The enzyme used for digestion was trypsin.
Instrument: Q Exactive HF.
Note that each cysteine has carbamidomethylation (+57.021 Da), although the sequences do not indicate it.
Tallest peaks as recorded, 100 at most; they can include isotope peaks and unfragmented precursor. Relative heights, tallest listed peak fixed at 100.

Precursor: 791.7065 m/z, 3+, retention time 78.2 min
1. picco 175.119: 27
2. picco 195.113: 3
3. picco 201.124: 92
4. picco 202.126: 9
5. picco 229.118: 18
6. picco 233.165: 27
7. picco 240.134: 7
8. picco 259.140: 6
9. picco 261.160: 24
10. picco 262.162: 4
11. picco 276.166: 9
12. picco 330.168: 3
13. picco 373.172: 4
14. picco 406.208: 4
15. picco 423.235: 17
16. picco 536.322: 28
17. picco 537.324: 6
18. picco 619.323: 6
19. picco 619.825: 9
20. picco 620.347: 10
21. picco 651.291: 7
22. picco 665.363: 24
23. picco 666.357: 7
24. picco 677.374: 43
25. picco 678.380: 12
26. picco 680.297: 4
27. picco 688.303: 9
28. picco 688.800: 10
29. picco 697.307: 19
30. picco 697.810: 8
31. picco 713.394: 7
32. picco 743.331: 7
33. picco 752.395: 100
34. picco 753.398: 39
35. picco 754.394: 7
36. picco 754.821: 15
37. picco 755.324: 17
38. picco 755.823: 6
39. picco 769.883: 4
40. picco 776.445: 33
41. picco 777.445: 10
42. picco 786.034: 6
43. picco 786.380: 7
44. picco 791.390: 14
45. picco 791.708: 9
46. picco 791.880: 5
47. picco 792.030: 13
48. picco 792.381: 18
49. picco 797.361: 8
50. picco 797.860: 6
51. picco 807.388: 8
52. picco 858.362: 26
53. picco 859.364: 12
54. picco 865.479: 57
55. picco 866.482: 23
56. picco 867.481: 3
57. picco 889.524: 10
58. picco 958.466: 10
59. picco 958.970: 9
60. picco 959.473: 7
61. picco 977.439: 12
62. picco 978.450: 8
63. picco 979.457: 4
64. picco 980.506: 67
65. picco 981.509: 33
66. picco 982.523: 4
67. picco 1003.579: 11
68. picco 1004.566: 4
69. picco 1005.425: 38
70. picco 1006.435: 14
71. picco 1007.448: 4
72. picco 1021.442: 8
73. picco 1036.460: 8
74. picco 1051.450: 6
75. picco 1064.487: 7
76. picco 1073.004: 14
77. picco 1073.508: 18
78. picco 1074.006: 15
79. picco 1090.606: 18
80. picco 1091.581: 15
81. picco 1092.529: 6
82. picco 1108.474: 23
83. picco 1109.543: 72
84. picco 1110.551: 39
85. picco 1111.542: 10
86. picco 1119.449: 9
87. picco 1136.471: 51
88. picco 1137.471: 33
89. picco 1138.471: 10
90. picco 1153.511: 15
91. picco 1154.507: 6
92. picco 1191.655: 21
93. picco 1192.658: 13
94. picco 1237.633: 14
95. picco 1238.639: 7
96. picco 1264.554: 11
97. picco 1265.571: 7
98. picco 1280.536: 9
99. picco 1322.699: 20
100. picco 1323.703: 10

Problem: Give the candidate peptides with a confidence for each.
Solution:
#1 DLNDERDFMKEDISELFTR: 0.99

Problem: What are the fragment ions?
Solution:
* 175.119 = y1
* 276.166 = y2
* 423.235 = y3
* 536.322 = y4
* 665.363 = y5
* 752.395 = y6
* 865.479 = y7
* 980.506 = y8
* 1109.543 = y9
* 1237.633 = y10
* 619.323 = y10++
* 958.466 = y15++
* 1073.004 = y17++
* 229.118 = b2
* 743.331 = b6
* 858.362 = b7
* 1005.425 = b8
* 1136.471 = b9
* 1264.554 = b10
* 697.307 = b11++
* 754.821 = b12++
* 259.140 = y2-NH3
* 406.208 = y3-NH3
* 1092.529 = y9-NH3
* 807.388 = y13-NH3++
* 1064.487 = y17-NH3++
* 1119.449 = b9-NH3
* 688.303 = b11-H2O++
* 688.800 = b11-NH3++
* 201.124 = a2
* 977.439 = a8
* 1108.474 = a9
* 786.034 = precursor-NH3+++
* 791.708 = precursor+++
* 233.165 = internal LF-CO
* 261.160 = internal LF
* 330.168 = internal ISE
* 373.172 = internal KED
* 202.126 = a2 iso1
* 262.162 = internal LF iso1
* 537.324 = y4 iso1
* 619.825 = y10++ iso1
* 697.810 = b11++ iso1
* 753.398 = y6 iso1
* 754.394 = y6 iso2
* 755.324 = b12++ iso1
* 755.823 = b12++ iso2
* 859.364 = b7 iso1
* 866.482 = y7 iso1
* 867.481 = y7 iso2
* 958.970 = y15++ iso1
* 959.473 = y15++ iso2
* 978.450 = a8 iso1
* 979.457 = a8 iso2
* 981.509 = y8 iso1
* 1006.435 = b8 iso1
* 1073.508 = y17++ iso1
* 1074.006 = y17++ iso2
* 1110.551 = y9 iso1
* 1137.471 = b9 iso1
* 1138.471 = b9 iso2
* 1238.639 = y10 iso1

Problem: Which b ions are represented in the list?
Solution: b2, b6, b7, b8, b9, b10, b11 and b12.

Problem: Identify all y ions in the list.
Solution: y1, y2, y3, y4, y5, y6, y7, y8, y9, y10, y15 and y17.